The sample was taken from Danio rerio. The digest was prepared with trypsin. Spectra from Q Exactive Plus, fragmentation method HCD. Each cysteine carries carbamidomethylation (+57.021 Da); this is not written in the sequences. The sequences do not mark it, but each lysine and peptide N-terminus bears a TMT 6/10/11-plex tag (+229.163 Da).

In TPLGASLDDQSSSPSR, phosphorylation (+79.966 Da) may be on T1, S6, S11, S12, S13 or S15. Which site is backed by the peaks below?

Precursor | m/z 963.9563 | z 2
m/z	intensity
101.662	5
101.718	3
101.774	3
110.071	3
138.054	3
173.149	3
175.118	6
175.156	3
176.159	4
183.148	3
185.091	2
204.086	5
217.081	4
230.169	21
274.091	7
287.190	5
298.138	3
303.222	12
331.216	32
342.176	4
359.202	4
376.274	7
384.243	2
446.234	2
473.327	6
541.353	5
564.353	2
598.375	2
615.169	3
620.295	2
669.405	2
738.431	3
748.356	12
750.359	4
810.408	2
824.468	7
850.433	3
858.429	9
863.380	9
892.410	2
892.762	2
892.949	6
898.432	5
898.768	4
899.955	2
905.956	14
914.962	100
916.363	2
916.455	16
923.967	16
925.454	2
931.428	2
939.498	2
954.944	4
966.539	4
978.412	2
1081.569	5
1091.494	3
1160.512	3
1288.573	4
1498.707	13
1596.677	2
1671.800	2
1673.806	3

S6 accounts for b1 at 331.216, b3 at 541.353 and b4 at 598.375, which T1 cannot do. S6 accounts for y7 at 748.356, y8 at 863.380 and y10 at 1091.494, which S11 cannot do. Localization to S6 is in line with y7 at 748.356, y8 at 863.380 and y10 at 1091.494; localization to S12 is not. Site assignment: S6 (TPLGAS[+79.9663]LDDQSSSPSR).

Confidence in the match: 99%
Peak assignments: 175.118 = y1 | 185.091 = internal-SP | 230.169 = tag ion | 303.222 = a1 | 331.216 = b1 | 342.176 = y3-NH3 | 359.202 = y3 | 446.234 = y4 | 541.353 = b3 | 598.375 = b4 | 620.295 = y6 | 669.405 = b5 | 738.431 = b6-H3PO4 | 748.356 = y7 | 863.380 = y8 | 914.962 = precursor-H3PO4^2 | 954.944 = precursor-H2O^2 | 966.539 = b8-H3PO4 | 978.412 = y9 | 1081.569 = b9-H3PO4 | 1091.494 = y10 | 1160.512 = y11-H3PO4 | 1288.573 = y13-H3PO4 | 1498.707 = y15-H3PO4 | 1596.677 = y15